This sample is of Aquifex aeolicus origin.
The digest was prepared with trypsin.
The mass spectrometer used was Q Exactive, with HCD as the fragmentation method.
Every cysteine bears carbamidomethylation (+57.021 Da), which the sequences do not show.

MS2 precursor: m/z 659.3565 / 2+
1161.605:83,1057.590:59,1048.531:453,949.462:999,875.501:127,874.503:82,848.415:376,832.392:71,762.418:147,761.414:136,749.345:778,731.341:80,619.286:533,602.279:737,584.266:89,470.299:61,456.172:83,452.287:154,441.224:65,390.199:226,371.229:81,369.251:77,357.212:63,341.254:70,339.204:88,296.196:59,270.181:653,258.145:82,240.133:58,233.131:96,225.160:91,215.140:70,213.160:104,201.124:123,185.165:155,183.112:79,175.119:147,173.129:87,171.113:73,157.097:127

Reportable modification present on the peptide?
No reportable modification.

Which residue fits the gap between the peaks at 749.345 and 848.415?
The gap amounts to 99.070; the matching residue is valine (V) at residue mass 99.068.

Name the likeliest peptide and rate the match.
  GVIVTVFPDGGEK (prob. 0.99)

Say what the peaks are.
| m/z | ion |
|---|---|
| 949.462 | y(9) |
| 749.345 | y(7) |
| 602.279 | y(6) |
| 270.181 | b(3) |
| 1048.531 | y(10) |
| 848.415 | y(8) |
| 390.199 | y(4) |
| 185.165 | internal-VI-CO |
| 452.287 | b(5)-H2O |
| 157.097 | b(2) |
| 201.124 | internal-VT |
| 213.160 | internal-VI |
| 584.266 | y(6)-H2O |
| 173.129 | internal-VT-CO |
| 1161.605 | y(11) |
| 456.172 | internal-PDGGE |
| 258.145 | y(2)-H2O |
| 731.341 | y(7)-H2O |
| 183.112 | internal-VT-H2O |
| 369.251 | b(4) |
| 341.254 | a(4) |
| 470.299 | b(5) |

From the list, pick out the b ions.
b2, b3, b4 and b5.